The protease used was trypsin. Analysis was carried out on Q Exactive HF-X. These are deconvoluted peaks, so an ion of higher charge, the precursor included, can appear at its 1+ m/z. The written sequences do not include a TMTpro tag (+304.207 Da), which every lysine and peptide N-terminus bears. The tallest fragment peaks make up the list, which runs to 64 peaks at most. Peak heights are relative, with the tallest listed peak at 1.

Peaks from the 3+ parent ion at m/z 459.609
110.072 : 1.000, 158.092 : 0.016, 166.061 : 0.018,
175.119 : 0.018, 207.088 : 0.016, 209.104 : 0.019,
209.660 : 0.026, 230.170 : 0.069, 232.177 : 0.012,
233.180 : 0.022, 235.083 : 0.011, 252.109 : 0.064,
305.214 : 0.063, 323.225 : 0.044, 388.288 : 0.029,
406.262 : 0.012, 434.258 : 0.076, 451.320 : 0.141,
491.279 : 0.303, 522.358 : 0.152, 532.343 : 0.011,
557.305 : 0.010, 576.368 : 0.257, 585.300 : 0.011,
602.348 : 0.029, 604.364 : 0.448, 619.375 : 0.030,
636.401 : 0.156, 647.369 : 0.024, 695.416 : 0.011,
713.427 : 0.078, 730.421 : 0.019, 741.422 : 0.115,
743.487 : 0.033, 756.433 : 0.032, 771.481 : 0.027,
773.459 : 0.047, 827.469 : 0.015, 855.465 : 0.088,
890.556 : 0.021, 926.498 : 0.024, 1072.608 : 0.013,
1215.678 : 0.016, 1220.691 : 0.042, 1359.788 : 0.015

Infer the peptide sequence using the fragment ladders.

Precursor (3+) at m/z 459.609: neutral mass 1375.805 Da.

From the C-terminus, the y series, with water plus one proton (19.018) as its origin:
y1 451.320: +432.302 = K(+304.21)
y2 522.358: +71.038 = A
y3 636.401: +114.043 = N
y4 773.459: +137.058 = H
Last y ion to whole peptide (MH+): 603.35 = a gap, perhaps L/I + W, after taking off the terminal +304.21

b series, read from the N-terminus, beginning at a proton (1.007):
b1 434.258: +433.251 = E with the terminal +304.21
b2 491.279: +57.021 = G
b3 604.364: +113.085 = L/I
b4 741.422: +137.058 = H
b5 855.465: +114.043 = N
b6 926.498: +71.033 = A
Step from the last b ion to MH+ less water: 432.30 = K(+304.21)

Record: peptide EGLHNAK, matched; mass 1375.807 Da, calculated. Caveat: nothing in these steps tells L from I.

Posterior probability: 99%
Ion assignments: 110.07: imm H, 252.11: int(HN), 305.21: tag ion, 406.26: a1, 434.26: b1, 451.32: y1, 491.28: b2, 522.36: y2, 576.37: a3, 604.36: b3, 619.38: y3-17, 636.40: y3, 713.43: a4, 741.42: b4, 756.43: y4-17, 773.46: y4, 827.47: a5, 855.47: b5, 926.50: b6